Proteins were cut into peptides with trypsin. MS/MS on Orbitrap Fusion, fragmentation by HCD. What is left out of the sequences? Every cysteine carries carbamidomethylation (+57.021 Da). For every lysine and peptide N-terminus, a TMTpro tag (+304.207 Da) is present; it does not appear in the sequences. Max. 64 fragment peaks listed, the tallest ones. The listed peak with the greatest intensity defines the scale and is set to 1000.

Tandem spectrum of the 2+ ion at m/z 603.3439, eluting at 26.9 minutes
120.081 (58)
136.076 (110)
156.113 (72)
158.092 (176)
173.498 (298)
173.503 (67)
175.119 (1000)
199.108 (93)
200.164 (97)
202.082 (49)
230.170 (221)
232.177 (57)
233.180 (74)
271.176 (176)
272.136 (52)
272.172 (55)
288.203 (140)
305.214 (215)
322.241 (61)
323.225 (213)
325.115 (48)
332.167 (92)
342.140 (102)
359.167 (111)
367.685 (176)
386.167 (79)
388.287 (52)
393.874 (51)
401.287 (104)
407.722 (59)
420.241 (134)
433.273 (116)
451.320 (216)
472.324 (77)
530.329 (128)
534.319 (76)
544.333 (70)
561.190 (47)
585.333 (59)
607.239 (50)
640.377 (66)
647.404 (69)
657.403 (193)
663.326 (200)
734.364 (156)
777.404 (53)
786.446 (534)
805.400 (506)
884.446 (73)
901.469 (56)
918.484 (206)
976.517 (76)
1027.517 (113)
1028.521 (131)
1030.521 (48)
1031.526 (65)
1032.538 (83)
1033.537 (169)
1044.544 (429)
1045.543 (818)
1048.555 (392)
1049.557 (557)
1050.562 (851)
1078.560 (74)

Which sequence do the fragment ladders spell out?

For precursor m/z 603.3439 and charge 2+: neutral mass 1204.673 Da.

y ions in order from the C-terminus, measured from water plus a proton (19.018):
y1 175.119: +156.101 = R
y2 288.203: +113.084 = L/I
y3 401.287: +113.084 = L/I
y4 472.324: +71.037 = A
y6 657.403: +185.079 = a gap that fits A + N, or G + Q (order open)
y7 786.446: +129.043 = E
From the end of the y ladder to the whole peptide (MH+): 419.23 = D with the terminal +304.21

Series: b; read from: N-terminus; start: a proton (1.007):
b1 420.241: +419.234 = D with the terminal +304.21
b3 663.326: +243.085 = a gap that fits D + Q, or E + N, or G + W (order open)
b4 734.364: +71.038 = A
b5 805.400: +71.036 = A
b6 918.484: +113.084 = L/I
Whole peptide (MH+, less water) minus the last b ion: 269.19 = a gap that fits L/I + R (order open)

The complement of y 657.403 lies 114.04 from b 663.326: N

The matching peptide is DENAALIR; 1204.674 Da is its calculated mass. The steps do not tell L from I, so the letters chosen there are not shown by the ladders.

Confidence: high
Peak identities: 158.092 -> y_1-NH3+; 175.119 -> y_1+; 271.176 -> y_2-NH3+; 288.203 -> y_2+; 305.214 -> whole tag; 386.167 -> int(ENAA); 401.287 -> y_3+; 420.241 -> b_1+; 472.324 -> y_4+; 640.377 -> y_6-NH3+; 657.403 -> y_6+; 663.326 -> b_3+; 734.364 -> b_4+; 777.404 -> a_5+; 786.446 -> y_7+; 805.400 -> b_5+; 918.484 -> b_6+